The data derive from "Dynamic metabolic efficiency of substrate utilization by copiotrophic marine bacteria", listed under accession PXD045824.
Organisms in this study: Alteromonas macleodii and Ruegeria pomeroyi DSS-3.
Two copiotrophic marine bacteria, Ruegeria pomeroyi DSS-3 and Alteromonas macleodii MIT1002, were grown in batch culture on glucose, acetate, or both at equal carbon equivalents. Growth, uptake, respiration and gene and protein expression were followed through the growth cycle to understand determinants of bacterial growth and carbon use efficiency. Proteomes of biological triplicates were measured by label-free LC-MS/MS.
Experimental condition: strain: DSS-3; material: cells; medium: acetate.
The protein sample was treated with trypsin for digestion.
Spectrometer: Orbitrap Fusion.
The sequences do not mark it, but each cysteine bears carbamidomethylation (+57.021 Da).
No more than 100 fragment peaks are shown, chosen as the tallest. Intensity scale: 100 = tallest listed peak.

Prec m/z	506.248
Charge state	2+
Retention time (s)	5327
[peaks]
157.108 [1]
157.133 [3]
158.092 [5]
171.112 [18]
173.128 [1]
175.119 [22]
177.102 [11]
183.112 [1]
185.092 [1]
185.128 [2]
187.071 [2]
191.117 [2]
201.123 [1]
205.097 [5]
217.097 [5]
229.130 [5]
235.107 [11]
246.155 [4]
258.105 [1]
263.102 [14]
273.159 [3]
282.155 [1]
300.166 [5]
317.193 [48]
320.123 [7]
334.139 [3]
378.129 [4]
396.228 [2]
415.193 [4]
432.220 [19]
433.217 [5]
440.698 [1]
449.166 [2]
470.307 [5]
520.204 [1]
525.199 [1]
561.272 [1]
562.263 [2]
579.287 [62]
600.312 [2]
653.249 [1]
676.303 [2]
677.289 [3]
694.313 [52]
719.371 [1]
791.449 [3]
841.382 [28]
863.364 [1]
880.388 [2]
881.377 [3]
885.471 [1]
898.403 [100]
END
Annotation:
- y(1)-18, 157.108
- y(1)-17, 158.092
- b(2), 171.112
- y(1), 175.119
- internal GF-28, 177.102
- internal DA, 187.071
- internal GF, 205.097
- y(2)-17, 229.130
- internal FD-28, 235.107
- y(2), 246.155
- internal FD, 263.102
- b(3)-18, 300.166
- y(3), 317.193
- internal GFD, 320.123
- internal FDA, 334.139
- internal DFD, 378.129
- b(4)-18, 415.193
- y(4), 432.220
- y(8)-18^2, 440.698
- internal DFDA, 449.166
- internal FDFD, 525.199
- y(5)-18, 561.272
- b(5)-18, 562.263
- y(5), 579.287
- y(6)-18, 676.303
- b(6)-18, 677.289
- y(6), 694.313
- y(7), 841.382
- y(8)-18, 880.388
- y(8)-17, 881.377
- y(8), 898.403
Assignment: IGFDFDAAR
Reliability: 99%
Modified residues: none; Monoisotopic mass: 1010.4821 Da; Share of listed intensity explained: 91%; Measured neutral mass: 1010.481 Da